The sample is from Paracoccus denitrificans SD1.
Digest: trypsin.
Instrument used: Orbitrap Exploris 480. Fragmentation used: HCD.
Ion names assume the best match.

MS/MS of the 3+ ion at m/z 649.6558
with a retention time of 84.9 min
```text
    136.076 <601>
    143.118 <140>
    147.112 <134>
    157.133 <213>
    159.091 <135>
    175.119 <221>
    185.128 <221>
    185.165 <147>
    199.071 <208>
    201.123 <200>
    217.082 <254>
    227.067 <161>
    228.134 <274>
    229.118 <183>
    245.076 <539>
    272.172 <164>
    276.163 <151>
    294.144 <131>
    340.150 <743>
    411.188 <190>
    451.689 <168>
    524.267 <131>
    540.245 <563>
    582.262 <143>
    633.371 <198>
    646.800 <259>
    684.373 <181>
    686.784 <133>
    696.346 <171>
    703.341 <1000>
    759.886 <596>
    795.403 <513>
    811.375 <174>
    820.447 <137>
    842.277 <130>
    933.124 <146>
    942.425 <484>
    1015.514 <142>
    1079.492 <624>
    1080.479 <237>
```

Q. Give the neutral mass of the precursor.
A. The expression (m/z − 1.00728) × 3 evaluates to 1945.946 Da.

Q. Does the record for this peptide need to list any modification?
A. No, none.

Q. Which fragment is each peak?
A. [(147.112, "y1 +K"), (696.346, "y6"), (811.375, "y7 +D"), (942.425, "y8 +M"), (1079.492, "y9 +H"), (540.245, "y9^2"), (646.800, "y11^2 +NV"), (703.341, "y12^2 +L"), (759.886, "y13^2 +L"), (795.403, "y14^2 +A"), (245.076, "b2 +ED"), (227.067, "b2-18"), (340.150, "b3-18"), (411.188, "b4-18"), (524.267, "b5-18"), (217.082, "a2"), (157.133, "int. LA-28"), (185.128, "int. LA"), (201.123, "int. DL-28"), (228.134, "int. LN"), (229.118, "int. DL")]

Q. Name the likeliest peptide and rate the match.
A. EDLALLNVHMDVFSSEK 99%

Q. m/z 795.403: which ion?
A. m/z 795.403 is labelled y14^2, which refers to the last 14 residues (ALLNVHMDVFSSEK), charge 2+.

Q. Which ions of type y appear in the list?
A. y1, y6, y7, y8, y9, y11, y12, y13 and y14.